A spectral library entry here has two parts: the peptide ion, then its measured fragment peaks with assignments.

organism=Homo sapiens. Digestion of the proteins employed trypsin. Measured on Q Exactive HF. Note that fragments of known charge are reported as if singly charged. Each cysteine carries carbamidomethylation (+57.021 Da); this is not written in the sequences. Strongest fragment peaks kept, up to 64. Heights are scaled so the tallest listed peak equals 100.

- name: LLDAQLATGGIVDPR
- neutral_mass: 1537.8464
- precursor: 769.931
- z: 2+
m/z (Th) & Int. & annotation \\
272.17 & 100 & y2 \\
885.48 & 22 & y9 \\
814.44 & 15 & y8 \\
998.56 & 14 & y10 \\
199.18 & 11 & a2 \\
342.20 & 10 & b3 \\
713.39 & 10 & y7 \\
428.21 & 8 & int LDAQ \\
315.13 & 7 & int DAQ \\
541.30 & 7 & b5 \\
227.18 & 6 & b2 \\
1312.69 & 5 & y13 \\
175.12 & 5 & y1 \\
1126.62 & 4 & y11 \\
1222.71 & 4 &  \\
413.24 & 4 & b4 \\
1537.69 & 4 &  \\
304.11 & 4 &  \\
200.10 & 4 & int AQ \\
1124.66 & 3 &  \\
656.37 & 3 & y6 \\
654.38 & 3 & b6 \\
387.20 & 3 & y3 \\
313.19 & 3 & int AQL \\
1121.54 & 3 &  \\
120.08 & 2 &  \\
300.16 & 2 & int LDA \\
101.07 & 2 & Q immonium \\
1197.66 & 2 & y12 \\
612.33 & 2 &  \\
524.27 & 2 & b5-NH3 \\
572.28 & 2 &  \\
187.07 & 2 & int DA \\
286.10 & 2 &  \\
255.14 & 2 & y2-NH3 \\
430.27 & 2 &  \\
496.28 & 2 &  \\
974.48 & 2 &  \\
201.12 & 2 & int LD-CO \\
924.46 & 2 &  \\
499.25 & 2 &  \\
609.36 & 2 &  \\
229.12 & 2 & int LD \\
513.30 & 2 & a5 \\
845.44 & 2 &  \\
129.10 & 1 &  \\
385.24 & 1 & a4 \\
400.22 & 1 &  \\
761.39 & 1 &  \\
254.16 & 1 & y2-H2O \\
1473.69 & 1 &  \\
326.15 & 1 &  \\
147.11 & 1 &  \\
725.42 & 1 & b7 \\
410.20 & 1 &  \\
204.10 & 1 &  \\
242.15 & 1 & int QL \\
626.39 & 1 & a6 \\
Probability: 0.99